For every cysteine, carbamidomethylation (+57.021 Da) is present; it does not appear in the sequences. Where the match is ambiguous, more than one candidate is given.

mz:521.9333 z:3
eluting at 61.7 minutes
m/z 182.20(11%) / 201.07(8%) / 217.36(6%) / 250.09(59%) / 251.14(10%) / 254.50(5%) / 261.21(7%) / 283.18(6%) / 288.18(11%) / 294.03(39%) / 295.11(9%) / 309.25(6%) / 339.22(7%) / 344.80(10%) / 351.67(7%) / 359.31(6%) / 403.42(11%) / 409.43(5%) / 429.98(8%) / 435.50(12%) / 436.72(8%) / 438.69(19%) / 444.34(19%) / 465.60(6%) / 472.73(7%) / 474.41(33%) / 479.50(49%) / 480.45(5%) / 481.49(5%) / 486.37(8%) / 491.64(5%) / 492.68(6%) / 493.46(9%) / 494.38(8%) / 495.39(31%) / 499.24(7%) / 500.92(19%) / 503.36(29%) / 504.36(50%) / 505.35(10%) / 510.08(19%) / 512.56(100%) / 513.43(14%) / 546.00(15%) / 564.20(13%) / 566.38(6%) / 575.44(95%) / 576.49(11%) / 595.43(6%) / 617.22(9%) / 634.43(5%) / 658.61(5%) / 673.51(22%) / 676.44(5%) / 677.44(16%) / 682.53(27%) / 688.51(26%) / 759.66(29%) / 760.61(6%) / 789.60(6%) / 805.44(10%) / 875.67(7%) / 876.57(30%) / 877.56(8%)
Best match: AQ[+0.9840]MTMIQAITDALR
Assignment confidence: 0.95
PTMs: deamidation on Q2; Calculated monoisotopic mass: 1562.7796 Da; Matched intensity: 49%; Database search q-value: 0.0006; Protein: Pyruvate dehydrogenase E1 component subunit beta (pdhB, P21882); Neutral mass: 1562.778 Da; Residues whose order the peaks leave open: A1-Q2, A12-R14
What each peak is: {"201.07": "b2", "288.18": "y2 or y5(2+)", "344.80": "y6(2+)", "359.31": "y3", "403.42": "b7(2+)", "429.98": "b8-H2O(2+)", "435.50": "y8-H2O(2+)", "438.69": "b8(2+)", "444.34": "y8(2+)", "474.41": "y4", "486.37": "b9-H2O(2+)", "495.39": "b9(2+)", "500.92": "y9(2+)", "546.00": "b10(2+)", "564.20": "b5", "566.38": "y10(2+)", "575.44": "y5", "576.49": "y5 isotope", "617.22": "y11(2+)", "673.51": "y12-H2O(2+)", "677.44": "b6", "682.53": "y12(2+)", "688.51": "y6", "759.66": "y7", "760.61": "y7 isotope", "805.44": "b7", "876.57": "b8", "877.56": "b8 isotope"}

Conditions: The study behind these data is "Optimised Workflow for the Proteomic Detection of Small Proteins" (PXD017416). Sampled organism(s): Bacillus subtilis subsp. subtilis str. 168. Recorded for this sample: strain: 168 trp+; material: cells (intracellular proteins); extract: Arg-C digest; method: LTQ Orbitrap Elite, CID. The data were collected using CID fragmentation. Fragments were measured at unit resolution, so match them within 0.5 m/z.